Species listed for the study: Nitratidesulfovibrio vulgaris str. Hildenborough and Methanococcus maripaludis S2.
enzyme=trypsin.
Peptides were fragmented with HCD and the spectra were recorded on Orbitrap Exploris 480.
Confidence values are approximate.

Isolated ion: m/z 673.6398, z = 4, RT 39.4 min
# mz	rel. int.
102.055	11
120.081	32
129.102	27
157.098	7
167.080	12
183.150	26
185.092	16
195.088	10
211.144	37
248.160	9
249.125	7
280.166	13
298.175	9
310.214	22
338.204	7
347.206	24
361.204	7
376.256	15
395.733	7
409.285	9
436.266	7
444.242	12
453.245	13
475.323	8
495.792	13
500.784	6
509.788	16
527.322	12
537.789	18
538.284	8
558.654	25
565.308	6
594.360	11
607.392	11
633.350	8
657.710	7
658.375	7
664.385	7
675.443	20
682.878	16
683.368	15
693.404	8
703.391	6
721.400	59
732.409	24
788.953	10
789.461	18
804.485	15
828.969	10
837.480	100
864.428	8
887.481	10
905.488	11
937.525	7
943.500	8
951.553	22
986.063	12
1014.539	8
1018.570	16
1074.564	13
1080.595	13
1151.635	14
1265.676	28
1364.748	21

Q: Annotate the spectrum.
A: 102.06 immonium E, 120.08 immonium F, 129.10 y1-H2O, 157.10 int(GV), 167.08 int(PS-H2O), 183.15 int(LP-CO), 185.09 int(PS), 195.09 b2, 211.14 int(LP), 248.16 y2, 280.17 int(PSL-H2O), 298.18 int(PSL), 310.21 int(PLV), 361.20 b7^2, 376.26 y3, 409.29 int(PLVV), 436.27 b4, 444.24 b9-H2O^2, 453.25 b9^2, 475.32 y4, 500.78 b10-H2O^2, 509.79 b10^2, 558.65 y15^3, 565.31 b5, 594.36 int(PLVVNA), 657.71 y18^3, 664.39 b13^2, 675.44 y6, 682.88 y12^2, 693.40 a7, 703.39 b7-H2O, 721.40 b7, 732.41 y13^2, 788.95 y14^2, 789.46 y14^2+i, 804.49 y7, 828.97 y15-NH3^2, 837.48 y15^2, 887.48 b9-H2O, 905.49 b9, 937.53 y17^2, 951.55 y8, 986.06 y18^2, 1018.57 b10, 1080.60 y9, 1151.64 y10, 1265.68 y11, 1364.75 y12

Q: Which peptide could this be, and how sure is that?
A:
#1 GHKIEGVPSLPLVVNAEFESLVKTK, good, 90%

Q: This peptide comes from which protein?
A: Large ribosomal subunit protein uL4 (rpl4, P60846, Methanococcus maripaludis), residues 129 to 153.

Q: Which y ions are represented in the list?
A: y2, y3, y4, y6, y7, y8, y9, y10, y11, y12, y13, y14, y15, y17 and y18.

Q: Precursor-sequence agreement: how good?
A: From the calculated m/z, 673.6325, an error of +10.9 ppm follows.